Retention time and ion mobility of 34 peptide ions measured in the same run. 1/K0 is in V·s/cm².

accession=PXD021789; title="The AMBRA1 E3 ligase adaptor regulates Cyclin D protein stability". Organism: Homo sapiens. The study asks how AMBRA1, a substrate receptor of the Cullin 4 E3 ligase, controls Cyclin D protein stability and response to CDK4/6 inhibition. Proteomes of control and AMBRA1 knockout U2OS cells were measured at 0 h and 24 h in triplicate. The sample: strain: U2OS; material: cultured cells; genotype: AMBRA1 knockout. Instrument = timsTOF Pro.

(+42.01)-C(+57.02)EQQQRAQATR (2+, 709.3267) RT 13.1 min; 1/K0 = 0.999
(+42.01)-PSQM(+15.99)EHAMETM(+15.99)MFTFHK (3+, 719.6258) RT 22.5 min; 1/K0 = 0.973
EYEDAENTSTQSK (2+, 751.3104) RT 0.5 min; 1/K0 = 0.981
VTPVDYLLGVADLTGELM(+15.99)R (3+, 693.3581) RT 40.2 min; 1/K0 = 0.971
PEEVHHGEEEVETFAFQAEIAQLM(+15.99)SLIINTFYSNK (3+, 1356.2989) RT 46.8 min; 1/K0 = 1.234
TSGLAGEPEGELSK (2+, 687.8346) RT 11.7 min; 1/K0 = 0.989
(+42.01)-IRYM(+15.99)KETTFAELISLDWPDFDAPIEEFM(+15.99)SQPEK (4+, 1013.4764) RT 47.2 min; 1/K0 = 1.064
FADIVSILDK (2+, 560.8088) RT 26.6 min; 1/K0 = 0.894
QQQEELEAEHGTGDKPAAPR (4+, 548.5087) RT 7.4 min; 1/K0 = 0.868
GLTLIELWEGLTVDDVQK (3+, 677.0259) RT 40.4 min; 1/K0 = 0.950
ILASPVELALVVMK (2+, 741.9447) RT 37.1 min; 1/K0 = 1.028
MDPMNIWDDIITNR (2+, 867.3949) RT 34.8 min; 1/K0 = 1.096
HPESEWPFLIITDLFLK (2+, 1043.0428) RT 44.6 min; 1/K0 = 1.233
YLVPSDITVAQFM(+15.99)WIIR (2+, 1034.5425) RT 37.1 min; 1/K0 = 1.190
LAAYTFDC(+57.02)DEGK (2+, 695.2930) RT 14.6 min; 1/K0 = 0.975
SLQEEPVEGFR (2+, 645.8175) RT 15.1 min; 1/K0 = 0.930
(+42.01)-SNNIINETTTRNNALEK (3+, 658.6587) RT 15.3 min; 1/K0 = 0.916
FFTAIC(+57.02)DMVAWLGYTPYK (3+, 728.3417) RT 40.9 min; 1/K0 = 0.958
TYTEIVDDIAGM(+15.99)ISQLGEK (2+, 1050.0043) RT 37.8 min; 1/K0 = 1.212
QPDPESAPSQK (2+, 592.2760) RT 0.8 min; 1/K0 = 0.878
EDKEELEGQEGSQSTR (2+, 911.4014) RT 4.2 min; 1/K0 = 1.068
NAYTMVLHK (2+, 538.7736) RT 11.9 min; 1/K0 = 0.867
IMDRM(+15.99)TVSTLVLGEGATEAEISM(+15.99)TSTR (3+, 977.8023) RT 40.6 min; 1/K0 = 1.220
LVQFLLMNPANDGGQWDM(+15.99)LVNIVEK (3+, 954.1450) RT 39.1 min; 1/K0 = 1.143
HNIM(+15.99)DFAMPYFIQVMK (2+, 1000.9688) RT 31.9 min; 1/K0 = 1.187
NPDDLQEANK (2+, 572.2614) RT 2.6 min; 1/K0 = 0.864
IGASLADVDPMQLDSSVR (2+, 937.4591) RT 25.2 min; 1/K0 = 1.130
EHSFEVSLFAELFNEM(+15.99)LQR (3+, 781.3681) RT 36.2 min; 1/K0 = 0.947
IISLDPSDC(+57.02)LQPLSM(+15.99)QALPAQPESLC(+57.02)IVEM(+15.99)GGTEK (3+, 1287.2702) RT 31.6 min; 1/K0 = 1.144
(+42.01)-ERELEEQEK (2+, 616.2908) RT 3.5 min; 1/K0 = 0.915
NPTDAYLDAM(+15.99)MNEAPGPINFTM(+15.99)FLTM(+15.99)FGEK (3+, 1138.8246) RT 40.3 min; 1/K0 = 1.121
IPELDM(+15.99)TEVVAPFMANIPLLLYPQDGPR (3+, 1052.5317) RT 42.3 min; 1/K0 = 1.097
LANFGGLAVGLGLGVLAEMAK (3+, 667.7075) RT 44.1 min; 1/K0 = 0.965
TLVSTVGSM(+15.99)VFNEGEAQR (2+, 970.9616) RT 21.8 min; 1/K0 = 1.146